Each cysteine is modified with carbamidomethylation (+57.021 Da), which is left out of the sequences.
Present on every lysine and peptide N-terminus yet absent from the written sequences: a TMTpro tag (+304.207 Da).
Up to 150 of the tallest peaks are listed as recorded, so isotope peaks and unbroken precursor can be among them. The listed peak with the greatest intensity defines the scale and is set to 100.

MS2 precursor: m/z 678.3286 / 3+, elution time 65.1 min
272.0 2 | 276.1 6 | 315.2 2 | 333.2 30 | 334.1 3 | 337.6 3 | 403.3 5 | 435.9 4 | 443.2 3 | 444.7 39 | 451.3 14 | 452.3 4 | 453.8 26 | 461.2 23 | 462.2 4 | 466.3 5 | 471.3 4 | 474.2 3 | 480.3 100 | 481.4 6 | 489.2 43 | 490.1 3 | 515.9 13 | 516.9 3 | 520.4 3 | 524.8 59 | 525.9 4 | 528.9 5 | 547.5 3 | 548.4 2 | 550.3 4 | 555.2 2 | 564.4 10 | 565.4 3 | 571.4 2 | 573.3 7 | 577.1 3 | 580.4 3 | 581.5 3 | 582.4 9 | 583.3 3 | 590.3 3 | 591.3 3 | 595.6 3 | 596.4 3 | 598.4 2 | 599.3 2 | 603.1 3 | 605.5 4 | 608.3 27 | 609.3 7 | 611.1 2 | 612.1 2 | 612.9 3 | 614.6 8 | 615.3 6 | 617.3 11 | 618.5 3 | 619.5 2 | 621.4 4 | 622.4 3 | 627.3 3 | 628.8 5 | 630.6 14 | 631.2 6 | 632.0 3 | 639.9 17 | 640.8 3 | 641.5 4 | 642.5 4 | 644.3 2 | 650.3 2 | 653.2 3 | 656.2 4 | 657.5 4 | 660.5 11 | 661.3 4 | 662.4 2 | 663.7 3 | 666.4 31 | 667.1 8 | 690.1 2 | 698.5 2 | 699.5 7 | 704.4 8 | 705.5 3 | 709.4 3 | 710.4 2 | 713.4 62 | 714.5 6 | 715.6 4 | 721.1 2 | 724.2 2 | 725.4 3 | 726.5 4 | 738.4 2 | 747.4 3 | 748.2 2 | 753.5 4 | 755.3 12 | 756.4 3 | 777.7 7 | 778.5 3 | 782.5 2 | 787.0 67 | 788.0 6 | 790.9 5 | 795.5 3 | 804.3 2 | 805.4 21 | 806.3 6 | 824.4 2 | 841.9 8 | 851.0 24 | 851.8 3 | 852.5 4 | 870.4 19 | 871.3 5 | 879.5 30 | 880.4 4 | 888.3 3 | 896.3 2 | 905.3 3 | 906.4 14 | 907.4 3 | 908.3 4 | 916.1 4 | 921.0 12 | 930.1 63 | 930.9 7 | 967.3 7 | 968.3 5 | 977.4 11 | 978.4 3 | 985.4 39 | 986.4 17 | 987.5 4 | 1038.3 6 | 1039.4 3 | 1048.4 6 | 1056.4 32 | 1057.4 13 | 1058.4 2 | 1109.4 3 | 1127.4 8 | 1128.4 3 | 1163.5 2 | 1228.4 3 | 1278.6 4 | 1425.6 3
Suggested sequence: PSQGMTAADDFFQGTR
Estimated probability: 0.99
Also possible: n/a
Mods: only the fixed ones
Precursor mass error: -0.3 ppm
Matched intensity: 59%
Protein: Dihydropyrimidinase-related protein 1 (CRMP1, Q14194)
Position in protein: 79-94
Residues the ladder does not order: P1-S2, G4-M5
Peak assignments:
mz,ion
276.1,y2
333.2,y3
443.2,y4-18
453.8,b6^2+
461.2,y4
462.2,y4 isotope
489.2,b2
490.1,b2 isotope
515.9,b8-18^2+
524.8,b8^2+
564.4,y10^2+
582.4,b9^2+
590.3,y5-18
608.3,y5
609.3,y5 isotope
614.6,y11^2+
617.3,b3
618.5,b3 isotope
639.9,b10^2+
704.4,b11-18^2+
713.4,b11^2+
755.3,y6
756.4,y6 isotope
787.0,b12^2+
805.4,b5
806.3,b5 isotope
851.0,b13^2+
870.4,y7
871.3,y7 isotope
879.5,b14^2+
906.4,b6
907.4,b6 isotope
921.0,b15-18^2+
930.1,b15^2+
977.4,b7
978.4,b7 isotope
985.4,y8
986.4,y8 isotope
1048.4,b8
1056.4,y9
1057.4,y9 isotope
1127.4,y10
1128.4,y10 isotope
1163.5,b9
1228.4,y11
1425.6,b11

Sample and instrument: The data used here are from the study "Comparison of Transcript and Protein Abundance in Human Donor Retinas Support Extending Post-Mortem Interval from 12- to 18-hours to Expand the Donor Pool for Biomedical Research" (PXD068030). Species sampled: Homo sapiens. Recorded for this sample: material: retina (macular punch inferior to fovea); mixed in multiplex: post-mortem interval 12 h and 18 h, 7 donors; fraction: high pH fraction 22% acetonitrile. Protease used: trypsin. Which instrument and fragmentation? Orbitrap Eclipse and CID. Fragment masses are of low resolution, good to about 0.5 m/z.